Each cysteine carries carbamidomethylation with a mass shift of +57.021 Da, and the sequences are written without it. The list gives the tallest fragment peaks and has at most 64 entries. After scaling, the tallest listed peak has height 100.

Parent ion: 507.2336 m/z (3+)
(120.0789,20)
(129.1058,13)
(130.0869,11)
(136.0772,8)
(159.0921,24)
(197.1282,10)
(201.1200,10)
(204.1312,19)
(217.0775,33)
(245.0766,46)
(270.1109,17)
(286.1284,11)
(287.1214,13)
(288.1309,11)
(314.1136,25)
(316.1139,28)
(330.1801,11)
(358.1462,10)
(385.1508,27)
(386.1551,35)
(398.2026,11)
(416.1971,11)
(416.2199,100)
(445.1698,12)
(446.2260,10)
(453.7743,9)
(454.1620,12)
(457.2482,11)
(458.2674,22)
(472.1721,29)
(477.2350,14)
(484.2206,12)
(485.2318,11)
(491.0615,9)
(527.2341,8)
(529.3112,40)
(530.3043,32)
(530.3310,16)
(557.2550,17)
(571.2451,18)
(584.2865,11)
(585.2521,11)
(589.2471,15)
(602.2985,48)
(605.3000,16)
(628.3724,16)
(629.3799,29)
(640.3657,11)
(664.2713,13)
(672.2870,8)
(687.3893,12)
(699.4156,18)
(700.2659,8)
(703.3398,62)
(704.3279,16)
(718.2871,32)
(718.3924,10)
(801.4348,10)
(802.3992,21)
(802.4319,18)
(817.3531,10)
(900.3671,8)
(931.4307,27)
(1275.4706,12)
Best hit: DEASSVEVTWPDGK, 99%
Modified residues: none
Bonds covered: 8 of 13
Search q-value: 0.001
Order not fixed by the main ion series: D1-E2, S4-V6, P11-D12, G13-K14
Fragment matches:
y2 204.1312
y4 416.2199
y5 602.2985
y6 703.3398
y7 802.3992
b2 245.0766
b3 316.1139
b6 589.2471
b7 718.2871
b8 817.3531
y1-NH3 130.0869
y4-H2O 398.2026
y5-H2O 584.2865
b5-H2O 472.1721
b6-H2O 571.2451
b7-H2O 700.2659
immonium W 159.0921

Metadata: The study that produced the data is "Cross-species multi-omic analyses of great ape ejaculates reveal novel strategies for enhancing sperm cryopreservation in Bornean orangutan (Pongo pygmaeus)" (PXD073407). The study covers Pan troglodytes and Pongo pygmaeus. Experimental condition: material: seminal plasma. Digestion: trypsin. Measurements were performed with Orbitrap Fusion as the instrument.